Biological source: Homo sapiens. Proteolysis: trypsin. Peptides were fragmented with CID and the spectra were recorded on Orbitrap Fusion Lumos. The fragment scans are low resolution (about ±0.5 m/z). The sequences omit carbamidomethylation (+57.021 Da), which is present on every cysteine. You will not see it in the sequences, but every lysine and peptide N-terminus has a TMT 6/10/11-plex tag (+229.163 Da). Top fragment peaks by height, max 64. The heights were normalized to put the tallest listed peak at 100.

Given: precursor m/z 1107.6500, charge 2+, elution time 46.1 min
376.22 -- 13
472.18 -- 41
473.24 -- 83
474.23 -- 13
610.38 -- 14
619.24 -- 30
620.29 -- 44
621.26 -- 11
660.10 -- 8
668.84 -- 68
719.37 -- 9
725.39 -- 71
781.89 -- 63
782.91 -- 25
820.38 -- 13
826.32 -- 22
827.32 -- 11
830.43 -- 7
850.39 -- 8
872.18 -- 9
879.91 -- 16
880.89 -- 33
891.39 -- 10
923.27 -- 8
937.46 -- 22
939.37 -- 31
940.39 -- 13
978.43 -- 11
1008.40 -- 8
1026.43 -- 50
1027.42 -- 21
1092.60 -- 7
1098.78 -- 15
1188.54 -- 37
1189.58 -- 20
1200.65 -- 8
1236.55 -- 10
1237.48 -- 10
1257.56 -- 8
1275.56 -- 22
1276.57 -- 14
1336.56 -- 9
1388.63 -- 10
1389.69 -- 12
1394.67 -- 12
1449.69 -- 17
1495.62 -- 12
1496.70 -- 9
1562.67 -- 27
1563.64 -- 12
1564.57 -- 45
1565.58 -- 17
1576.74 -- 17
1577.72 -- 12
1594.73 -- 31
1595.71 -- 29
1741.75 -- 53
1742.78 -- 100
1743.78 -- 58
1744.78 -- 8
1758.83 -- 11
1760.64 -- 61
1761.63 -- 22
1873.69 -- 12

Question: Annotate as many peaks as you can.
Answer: 376.22 is y1, 473.24 is y2, 620.29 is y3, 719.37 is y4, 820.38 is y5, 891.39 is y6, 978.43 is y7, 1188.54 is y9, 1275.56 is y10, 1388.63 is y11, 1742.78 is y14, 872.18 is y14(2+), 472.18 is b2, 826.32 is b5, 939.37 is b6, 1026.43 is b7, 1236.55 is b9, 1394.67 is b11, 1495.62 is b12, 1594.73 is b13, 1741.75 is b14, 1257.56 is y10-18, 1008.40 is b7-18, 1576.74 is b13-18, 1098.78 is parent-18(2+), 474.23 is y2 M+1, 621.26 is y3 M+1, 827.32 is b5 M+1, 940.39 is b6 M+1, 1027.42 is b7 M+1, 1189.58 is y9 M+1, 1276.57 is y10 M+1, 1496.70 is b12 M+1, 1595.71 is b13 M+1, 1743.78 is y14 M+1

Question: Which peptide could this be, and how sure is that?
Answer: LEPQELSPLSATVFPK, almost certain, 99%

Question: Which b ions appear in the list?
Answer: b2, b5, b6, b7, b9, b11, b12, b13 and b14.

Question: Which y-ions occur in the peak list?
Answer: y1, y2, y3, y4, y5, y6, y7, y9, y10, y11 and y14.

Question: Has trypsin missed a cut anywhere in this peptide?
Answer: Count: 0.